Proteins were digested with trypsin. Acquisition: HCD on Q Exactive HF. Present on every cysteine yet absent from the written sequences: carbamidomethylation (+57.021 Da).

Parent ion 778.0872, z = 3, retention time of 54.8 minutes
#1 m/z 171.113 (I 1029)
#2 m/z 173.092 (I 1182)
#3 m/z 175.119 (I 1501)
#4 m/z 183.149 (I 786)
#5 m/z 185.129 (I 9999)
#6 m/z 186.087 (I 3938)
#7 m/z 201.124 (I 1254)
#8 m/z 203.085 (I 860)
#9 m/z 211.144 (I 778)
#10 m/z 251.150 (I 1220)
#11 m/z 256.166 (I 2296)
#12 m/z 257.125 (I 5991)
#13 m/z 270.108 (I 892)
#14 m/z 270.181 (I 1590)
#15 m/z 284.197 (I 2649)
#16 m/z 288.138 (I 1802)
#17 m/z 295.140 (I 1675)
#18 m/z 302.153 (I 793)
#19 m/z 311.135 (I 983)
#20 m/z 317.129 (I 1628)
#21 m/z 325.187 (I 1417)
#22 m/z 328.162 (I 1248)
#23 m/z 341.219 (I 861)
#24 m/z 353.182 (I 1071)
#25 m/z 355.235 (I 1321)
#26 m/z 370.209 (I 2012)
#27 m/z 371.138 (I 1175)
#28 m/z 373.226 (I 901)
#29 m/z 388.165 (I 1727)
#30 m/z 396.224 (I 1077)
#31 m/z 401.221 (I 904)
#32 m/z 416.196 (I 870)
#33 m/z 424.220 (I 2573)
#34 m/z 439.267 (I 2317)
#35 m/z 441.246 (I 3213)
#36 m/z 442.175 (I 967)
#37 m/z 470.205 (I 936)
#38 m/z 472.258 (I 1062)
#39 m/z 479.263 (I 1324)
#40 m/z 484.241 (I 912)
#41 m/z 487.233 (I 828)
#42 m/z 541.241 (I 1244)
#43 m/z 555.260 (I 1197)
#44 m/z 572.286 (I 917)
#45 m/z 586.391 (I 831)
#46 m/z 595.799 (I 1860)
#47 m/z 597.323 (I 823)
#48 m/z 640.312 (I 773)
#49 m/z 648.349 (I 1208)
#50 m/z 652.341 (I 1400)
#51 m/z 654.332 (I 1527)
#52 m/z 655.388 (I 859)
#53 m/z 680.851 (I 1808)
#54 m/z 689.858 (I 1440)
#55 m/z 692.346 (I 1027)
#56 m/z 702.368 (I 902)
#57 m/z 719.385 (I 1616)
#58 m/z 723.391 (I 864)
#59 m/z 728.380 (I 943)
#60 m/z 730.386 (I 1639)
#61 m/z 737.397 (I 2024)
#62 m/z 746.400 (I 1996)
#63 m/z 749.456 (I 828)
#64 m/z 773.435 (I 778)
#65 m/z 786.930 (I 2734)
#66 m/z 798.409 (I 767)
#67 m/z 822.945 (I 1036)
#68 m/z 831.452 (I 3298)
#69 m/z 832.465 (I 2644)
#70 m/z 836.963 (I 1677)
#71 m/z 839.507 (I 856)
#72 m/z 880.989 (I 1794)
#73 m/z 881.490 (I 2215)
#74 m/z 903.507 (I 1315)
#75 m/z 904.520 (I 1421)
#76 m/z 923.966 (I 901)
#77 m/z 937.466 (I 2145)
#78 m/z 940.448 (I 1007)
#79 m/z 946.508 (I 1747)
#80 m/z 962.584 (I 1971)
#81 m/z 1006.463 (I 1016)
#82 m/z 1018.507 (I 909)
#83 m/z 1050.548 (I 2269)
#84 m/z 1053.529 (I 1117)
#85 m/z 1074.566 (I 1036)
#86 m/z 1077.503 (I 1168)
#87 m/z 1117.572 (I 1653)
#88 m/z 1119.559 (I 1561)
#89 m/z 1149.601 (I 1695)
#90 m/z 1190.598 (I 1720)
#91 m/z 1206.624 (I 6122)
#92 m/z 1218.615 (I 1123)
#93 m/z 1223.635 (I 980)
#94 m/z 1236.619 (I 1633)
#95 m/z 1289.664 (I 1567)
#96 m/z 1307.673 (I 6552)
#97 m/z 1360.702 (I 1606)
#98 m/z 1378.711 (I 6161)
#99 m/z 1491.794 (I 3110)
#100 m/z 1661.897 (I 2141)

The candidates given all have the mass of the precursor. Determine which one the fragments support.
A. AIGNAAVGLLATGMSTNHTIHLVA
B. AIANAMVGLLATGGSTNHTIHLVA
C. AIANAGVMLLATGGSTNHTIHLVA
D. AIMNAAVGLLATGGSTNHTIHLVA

B
Matched b and y ions per candidate: 4 for A, 19 for B, 16 for C and 16 for D.

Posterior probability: 99%
Peak identities: 185.13 b2 | 1307.67 y13 | 1378.71 y14 | 1206.62 y12 | 257.13 int ANA | 186.09 int AN | 831.45 y17++ | 441.25 b5 | 1491.79 y15 | 284.20 y3-H2O | 424.22 b5-NH3 | 439.27 y4 | 256.17 b3 | 881.49 y18++ 13C | 1661.90 y17 | 737.40 y15-H2O++ | 370.21 b4 | 746.40 y15++ | 680.85 y14-H2O++ | 288.14 int MVG | 880.99 y18++ | 946.51 y19++ | 388.17 int ANAM | 1149.60 y11 | 317.13 int NAM | 1360.70 y14-H2O | 270.18 int VGL | 1289.66 y13-H2O | 689.86 y14++ | 355.24 int GLLA | 251.15 int IH | 555.26 b6-NH3 | 173.09 int AT | 353.18 b4-NH3 | 1074.57 y22++ | 822.95 y17-NH3++ | 171.11 y2-H2O | 1223.64 b14-NH3 | 728.38 b8 | 572.29 b6 | 401.22 int MVGL | 416.20 int NAMV | 203.09 int AM | 302.15 int AMV